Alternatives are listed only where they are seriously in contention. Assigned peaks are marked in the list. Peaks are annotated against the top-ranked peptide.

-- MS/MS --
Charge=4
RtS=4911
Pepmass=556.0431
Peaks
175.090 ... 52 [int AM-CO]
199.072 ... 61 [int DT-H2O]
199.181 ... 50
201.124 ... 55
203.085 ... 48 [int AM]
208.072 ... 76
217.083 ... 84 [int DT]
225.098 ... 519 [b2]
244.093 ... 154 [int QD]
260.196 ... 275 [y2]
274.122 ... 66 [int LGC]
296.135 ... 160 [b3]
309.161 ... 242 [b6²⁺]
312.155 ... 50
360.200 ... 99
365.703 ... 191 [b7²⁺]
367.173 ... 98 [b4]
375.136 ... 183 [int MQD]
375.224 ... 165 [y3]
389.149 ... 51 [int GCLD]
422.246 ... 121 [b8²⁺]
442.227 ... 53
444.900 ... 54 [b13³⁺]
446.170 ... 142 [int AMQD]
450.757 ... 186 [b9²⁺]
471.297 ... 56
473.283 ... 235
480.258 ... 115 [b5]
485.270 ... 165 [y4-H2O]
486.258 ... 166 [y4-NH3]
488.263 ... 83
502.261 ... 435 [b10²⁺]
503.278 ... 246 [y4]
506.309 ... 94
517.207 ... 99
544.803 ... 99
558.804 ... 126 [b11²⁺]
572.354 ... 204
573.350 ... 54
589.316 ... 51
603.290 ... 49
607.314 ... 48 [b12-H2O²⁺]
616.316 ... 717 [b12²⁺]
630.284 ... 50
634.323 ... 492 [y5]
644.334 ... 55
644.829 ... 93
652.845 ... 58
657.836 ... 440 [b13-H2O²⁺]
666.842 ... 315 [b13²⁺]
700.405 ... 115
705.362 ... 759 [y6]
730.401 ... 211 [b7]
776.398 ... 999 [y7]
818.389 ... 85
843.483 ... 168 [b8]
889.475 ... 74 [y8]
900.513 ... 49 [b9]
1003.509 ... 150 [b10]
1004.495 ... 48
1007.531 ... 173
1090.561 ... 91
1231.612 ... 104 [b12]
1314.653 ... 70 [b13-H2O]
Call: SHAALHILGCLDTLAAMQDLK [0.99]
Chemical formula: C96H161N27O29S2; Order not fixed by the main ion series: S1-H2, L20-K21

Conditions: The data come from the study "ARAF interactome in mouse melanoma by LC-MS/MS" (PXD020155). This sample is of Mus musculus origin. Experimental condition: strain: NRAS-mutated mouse melanoma cells; material: cultured melanoma cells; medium: HAM F-12 with 10% fetal bovine serum; extract: anti-ARAF immunoprecipitation, on-bead tryptic digest. Protease used: trypsin. Instrument: Q Exactive HF-X; fragmentation: HCD.